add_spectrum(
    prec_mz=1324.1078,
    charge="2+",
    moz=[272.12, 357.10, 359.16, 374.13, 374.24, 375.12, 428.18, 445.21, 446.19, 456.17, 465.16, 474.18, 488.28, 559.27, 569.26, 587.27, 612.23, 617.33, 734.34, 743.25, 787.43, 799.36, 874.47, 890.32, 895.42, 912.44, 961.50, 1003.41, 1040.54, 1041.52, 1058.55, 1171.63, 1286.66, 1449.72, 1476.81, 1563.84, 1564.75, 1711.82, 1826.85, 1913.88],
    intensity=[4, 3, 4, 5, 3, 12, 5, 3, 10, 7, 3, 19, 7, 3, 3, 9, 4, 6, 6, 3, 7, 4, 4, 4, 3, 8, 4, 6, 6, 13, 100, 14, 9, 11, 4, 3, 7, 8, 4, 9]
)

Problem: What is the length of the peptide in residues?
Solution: Residue count: 24.

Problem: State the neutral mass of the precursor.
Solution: (m/z − 1.00728) × 2 = 2646.201 Da.

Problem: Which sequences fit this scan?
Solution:
  DSN(deam)GVIFSDFDYDIPSSGLENNIK - 99%

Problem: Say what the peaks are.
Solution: N(deam)GV internal 272.12, b4-H2O 357.10, SN(deam)GV internal 359.16, y3 374.24, b4 375.12, a5 446.19, b5-H2O 456.17, SDFD internal 465.16, b5 474.18, y4 488.28, a6 559.27, b6-H2O 569.26, b6 587.27, y5 617.33, b7 734.34, y7 787.43, y8 874.47, y9 961.50, y10-H2O 1040.54, y10-NH3 1041.52, y10 1058.55, y11 1171.63, y12 1286.66, y13 1449.72, y14 1564.75, y15 1711.82, y16 1826.85, y17 1913.88

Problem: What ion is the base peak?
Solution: The m/z 1058.55 peak is y10, meaning the last 10 residues (PSSGLENNIK), charge 1+.